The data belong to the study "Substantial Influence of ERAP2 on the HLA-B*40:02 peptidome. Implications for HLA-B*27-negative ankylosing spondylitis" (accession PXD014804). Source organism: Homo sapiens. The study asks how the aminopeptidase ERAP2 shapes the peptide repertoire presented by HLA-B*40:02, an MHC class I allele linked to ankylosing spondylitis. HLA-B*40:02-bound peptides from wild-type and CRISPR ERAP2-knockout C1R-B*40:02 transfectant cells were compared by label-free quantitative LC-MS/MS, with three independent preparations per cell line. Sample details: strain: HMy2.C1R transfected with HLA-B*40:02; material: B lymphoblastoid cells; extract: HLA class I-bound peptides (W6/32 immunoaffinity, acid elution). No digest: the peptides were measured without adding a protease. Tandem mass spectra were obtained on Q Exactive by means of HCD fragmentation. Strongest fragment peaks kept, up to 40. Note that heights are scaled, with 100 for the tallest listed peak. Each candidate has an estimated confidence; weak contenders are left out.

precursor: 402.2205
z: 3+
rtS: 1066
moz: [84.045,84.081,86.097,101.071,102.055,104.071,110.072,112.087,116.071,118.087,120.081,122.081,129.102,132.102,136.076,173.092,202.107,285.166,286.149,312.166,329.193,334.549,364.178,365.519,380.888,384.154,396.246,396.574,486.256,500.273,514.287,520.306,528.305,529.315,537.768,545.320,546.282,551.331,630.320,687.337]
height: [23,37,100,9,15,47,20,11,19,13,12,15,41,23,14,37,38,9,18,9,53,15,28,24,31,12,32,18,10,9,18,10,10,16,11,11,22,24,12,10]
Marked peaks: 546.282 -> y_8 2+ | 520.306 -> b_8 2+ | 545.320 -> y_4-H2O | 514.287 -> y_8-CH4SO 2+ | 537.768 -> y_8-NH3 2+ | 380.888 -> prec-CH4SO 3+ | 84.045 -> Imm-E-H2O | 84.081 -> Imm-K-NH3 | 86.097 -> Imm-L/I | 102.055 -> Imm-E | 112.087 -> Imm-R-NH3
Suggested sequence: LERENIRKM[+15.9949]
Probability correct: 90%
Formula: C49H89N17O16S; Monoisotopic mass: 1203.6394 Da; Precursor mass error: +0.2 ppm; Source protein: Protein FAM136A (FAM136A, Q96C01); Position in protein: 20-28; Species: Homo sapiens; Order taken from the database: E2-K8